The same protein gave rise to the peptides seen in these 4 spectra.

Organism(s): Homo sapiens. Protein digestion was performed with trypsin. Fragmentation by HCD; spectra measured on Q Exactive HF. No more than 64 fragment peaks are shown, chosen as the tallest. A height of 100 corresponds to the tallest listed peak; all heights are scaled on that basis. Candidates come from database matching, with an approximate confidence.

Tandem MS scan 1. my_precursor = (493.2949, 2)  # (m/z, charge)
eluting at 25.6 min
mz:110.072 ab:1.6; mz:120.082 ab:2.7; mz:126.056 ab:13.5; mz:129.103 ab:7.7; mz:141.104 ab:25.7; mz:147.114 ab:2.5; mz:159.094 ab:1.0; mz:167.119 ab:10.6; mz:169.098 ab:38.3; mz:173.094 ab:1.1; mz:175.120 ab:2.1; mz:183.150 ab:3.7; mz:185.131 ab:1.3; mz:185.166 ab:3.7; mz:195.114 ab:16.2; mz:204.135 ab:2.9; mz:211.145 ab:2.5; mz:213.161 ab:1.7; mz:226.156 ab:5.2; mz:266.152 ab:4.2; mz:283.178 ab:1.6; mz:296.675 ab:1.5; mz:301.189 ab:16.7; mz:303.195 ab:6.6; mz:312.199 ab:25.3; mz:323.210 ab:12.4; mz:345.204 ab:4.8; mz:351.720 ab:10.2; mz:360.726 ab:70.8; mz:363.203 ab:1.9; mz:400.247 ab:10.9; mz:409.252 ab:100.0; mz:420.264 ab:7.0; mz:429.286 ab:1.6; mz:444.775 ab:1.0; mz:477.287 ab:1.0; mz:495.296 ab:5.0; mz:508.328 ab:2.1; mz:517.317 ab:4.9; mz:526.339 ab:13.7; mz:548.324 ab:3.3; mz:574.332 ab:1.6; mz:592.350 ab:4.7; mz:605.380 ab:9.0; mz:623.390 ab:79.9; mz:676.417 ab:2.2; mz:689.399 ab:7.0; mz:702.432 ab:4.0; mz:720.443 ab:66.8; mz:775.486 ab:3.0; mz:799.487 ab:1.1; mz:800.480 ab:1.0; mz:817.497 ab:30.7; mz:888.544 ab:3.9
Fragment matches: 147.114 -> y1 | 204.135 -> y2 | 301.189 -> y3 | 429.286 -> y4 | 526.339 -> y5 | 623.390 -> y6 | 312.199 -> y6²⁺ | 720.443 -> y7 | 360.726 -> y7²⁺ | 817.497 -> y8 | 409.252 -> y8²⁺ | 888.544 -> y9 | 444.775 -> y9²⁺ | 169.098 -> b2 | 266.152 -> b3 | 363.203 -> b4 | 129.103 -> y1-H2O | 283.178 -> y3-H2O | 141.104 -> a2 | 167.119 -> internal PP-CO | 195.114 -> internal PP | 226.156 -> internal PK | 323.210 -> internal PPK | 420.264 -> internal PPPK | 477.287 -> internal PPKPG | 517.317 -> internal PPPPK
Top hit: PAPPPPKPGK (0.99)

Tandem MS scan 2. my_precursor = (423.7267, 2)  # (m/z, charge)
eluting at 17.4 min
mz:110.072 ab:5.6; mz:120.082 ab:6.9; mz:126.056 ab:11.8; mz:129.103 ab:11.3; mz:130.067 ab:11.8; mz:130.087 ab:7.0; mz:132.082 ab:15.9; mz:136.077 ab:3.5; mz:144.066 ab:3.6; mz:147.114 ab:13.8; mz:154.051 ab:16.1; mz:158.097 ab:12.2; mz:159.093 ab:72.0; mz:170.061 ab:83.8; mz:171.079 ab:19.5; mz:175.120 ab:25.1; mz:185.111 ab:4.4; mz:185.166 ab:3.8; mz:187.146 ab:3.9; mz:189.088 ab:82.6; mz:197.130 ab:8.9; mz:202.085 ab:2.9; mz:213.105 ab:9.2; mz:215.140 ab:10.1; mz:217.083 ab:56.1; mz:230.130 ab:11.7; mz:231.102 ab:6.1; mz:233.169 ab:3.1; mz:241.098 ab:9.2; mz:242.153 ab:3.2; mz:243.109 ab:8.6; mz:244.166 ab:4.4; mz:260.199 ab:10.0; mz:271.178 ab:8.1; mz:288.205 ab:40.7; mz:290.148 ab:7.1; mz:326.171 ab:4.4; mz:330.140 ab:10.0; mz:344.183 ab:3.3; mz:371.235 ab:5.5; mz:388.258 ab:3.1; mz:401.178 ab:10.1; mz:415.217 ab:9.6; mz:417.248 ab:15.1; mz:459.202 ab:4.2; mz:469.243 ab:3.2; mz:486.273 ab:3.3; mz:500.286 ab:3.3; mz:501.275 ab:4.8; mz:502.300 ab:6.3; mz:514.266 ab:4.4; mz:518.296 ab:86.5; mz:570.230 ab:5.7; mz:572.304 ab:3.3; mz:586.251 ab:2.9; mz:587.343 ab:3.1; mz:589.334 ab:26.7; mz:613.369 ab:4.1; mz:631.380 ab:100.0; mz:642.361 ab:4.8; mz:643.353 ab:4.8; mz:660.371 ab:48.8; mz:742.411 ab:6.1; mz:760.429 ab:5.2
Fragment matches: 147.114 -> y1 | 260.199 -> y2 | 388.258 -> y3 | 502.300 -> y4 | 589.334 -> y5 | 660.371 -> y6 | 459.202 -> b4 | 129.103 -> y1-H2O | 130.087 -> y1-NH3 | 371.235 -> y3-NH3 | 572.304 -> y5-NH3 | 642.361 -> y6-H2O | 570.230 -> b5-NH3 | 230.130 -> a2 | 415.217 -> parent-NH3²⁺ | 330.140 -> internal SNQ | 401.178 -> internal ASNQ | 159.093 -> immonium W
Top hit: WASNQLK (0.99)

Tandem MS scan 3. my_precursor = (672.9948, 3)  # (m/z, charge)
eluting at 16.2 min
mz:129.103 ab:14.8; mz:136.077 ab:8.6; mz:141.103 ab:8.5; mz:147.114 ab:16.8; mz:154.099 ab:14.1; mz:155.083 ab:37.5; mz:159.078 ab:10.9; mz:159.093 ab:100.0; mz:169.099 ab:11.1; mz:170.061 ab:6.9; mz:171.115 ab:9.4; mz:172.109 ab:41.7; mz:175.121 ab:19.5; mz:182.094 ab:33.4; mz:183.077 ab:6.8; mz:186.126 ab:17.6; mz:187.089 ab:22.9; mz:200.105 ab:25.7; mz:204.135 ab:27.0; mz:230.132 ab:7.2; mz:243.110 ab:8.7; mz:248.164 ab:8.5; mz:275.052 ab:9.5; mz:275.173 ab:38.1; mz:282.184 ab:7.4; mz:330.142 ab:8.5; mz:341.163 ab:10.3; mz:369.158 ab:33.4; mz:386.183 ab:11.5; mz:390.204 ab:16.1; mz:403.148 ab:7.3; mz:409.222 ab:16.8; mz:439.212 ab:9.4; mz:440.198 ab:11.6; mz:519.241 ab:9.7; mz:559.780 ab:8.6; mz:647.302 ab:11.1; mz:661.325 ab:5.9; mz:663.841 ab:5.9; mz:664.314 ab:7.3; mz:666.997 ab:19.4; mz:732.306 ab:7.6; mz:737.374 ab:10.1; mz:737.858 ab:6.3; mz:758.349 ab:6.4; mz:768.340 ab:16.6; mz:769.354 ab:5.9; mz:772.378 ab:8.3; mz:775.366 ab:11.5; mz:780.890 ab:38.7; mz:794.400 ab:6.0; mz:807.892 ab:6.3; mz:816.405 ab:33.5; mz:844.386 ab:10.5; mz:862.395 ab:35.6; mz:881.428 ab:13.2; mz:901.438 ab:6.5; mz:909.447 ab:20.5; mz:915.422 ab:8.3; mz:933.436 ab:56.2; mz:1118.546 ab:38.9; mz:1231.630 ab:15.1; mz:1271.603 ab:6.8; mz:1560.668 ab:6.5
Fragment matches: 147.114 -> y1 | 204.135 -> y2 | 275.173 -> y3 | 390.204 -> y4 | 519.241 -> y5 | 647.302 -> y6 | 775.366 -> y7 | 862.395 -> y8 | 933.436 -> y9 | 1118.546 -> y10 | 559.780 -> y10²⁺ | 1231.630 -> y11 | 737.374 -> y13²⁺ | 780.890 -> y14²⁺ | 816.405 -> y15²⁺ | 909.447 -> y16²⁺ | 200.105 -> b2 | 386.183 -> b3 | 129.103 -> y1-H2O | 186.126 -> y2-H2O | 187.089 -> y4-NH3²⁺ | 758.349 -> y7-NH3 | 844.386 -> y8-H2O | 915.422 -> y9-H2O | 772.378 -> y14-NH3²⁺ | 807.892 -> y15-NH3²⁺ | 182.094 -> b2-H2O | 183.077 -> b2-NH3 | 369.158 -> b3-NH3 | 439.212 -> b4-H2O | 440.198 -> b4-NH3 | 768.340 -> b7-H2O | 881.428 -> b8-H2O | 172.109 -> a2 | 666.997 -> parent-H2O³⁺ | 159.078 -> internal AS | 243.110 -> internal NQ | 330.142 -> internal SNQ | 159.093 -> immonium W
Top hit: QAWASNQLK(cam)ASQQEDAGK (0.90)

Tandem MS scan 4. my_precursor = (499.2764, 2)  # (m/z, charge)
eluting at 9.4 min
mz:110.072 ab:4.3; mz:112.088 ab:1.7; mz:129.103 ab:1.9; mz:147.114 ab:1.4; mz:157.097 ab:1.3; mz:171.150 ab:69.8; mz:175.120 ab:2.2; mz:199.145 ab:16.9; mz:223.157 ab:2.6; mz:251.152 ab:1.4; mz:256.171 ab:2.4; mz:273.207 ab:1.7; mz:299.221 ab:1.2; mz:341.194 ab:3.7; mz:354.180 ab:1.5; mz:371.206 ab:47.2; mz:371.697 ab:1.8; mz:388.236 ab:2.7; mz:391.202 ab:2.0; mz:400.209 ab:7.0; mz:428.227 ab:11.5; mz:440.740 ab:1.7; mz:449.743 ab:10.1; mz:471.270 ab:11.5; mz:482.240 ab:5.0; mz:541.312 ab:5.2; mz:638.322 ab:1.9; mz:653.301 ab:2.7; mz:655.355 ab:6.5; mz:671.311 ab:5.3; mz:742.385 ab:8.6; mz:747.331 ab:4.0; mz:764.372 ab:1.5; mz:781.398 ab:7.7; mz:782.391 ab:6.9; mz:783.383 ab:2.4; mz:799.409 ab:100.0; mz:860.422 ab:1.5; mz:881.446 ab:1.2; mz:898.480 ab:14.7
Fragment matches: 147.114 -> y1 | 341.194 -> y2 | 428.227 -> y3 | 541.312 -> y4 | 655.355 -> y5 | 742.385 -> y6 | 371.697 -> y6²⁺ | 799.409 -> y7 | 400.209 -> y7²⁺ | 898.480 -> y8 | 449.743 -> y8²⁺ | 199.145 -> b2 | 129.103 -> y1-H2O | 781.398 -> y7-H2O | 391.202 -> y7-H2O²⁺ | 881.446 -> y8-NH3 | 440.740 -> y8-H2O²⁺ | 171.150 -> a2 | 157.097 -> internal VG | 110.072 -> immonium H
Top hit: VVGSNISH(cam)K (0.90)

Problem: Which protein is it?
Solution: V-set and transmembrane domain-containing protein 2-like protein (VSTM2L, Q96N03).

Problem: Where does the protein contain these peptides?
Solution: QAWASNQLKASQQEDAGK (91-108), WASNQLK (93-99), VVGSNISHK (118-126), PAPPPPKPGK (181-190).

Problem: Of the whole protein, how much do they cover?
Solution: Residues covered: 37; residues in the protein: 204; coverage: 18%.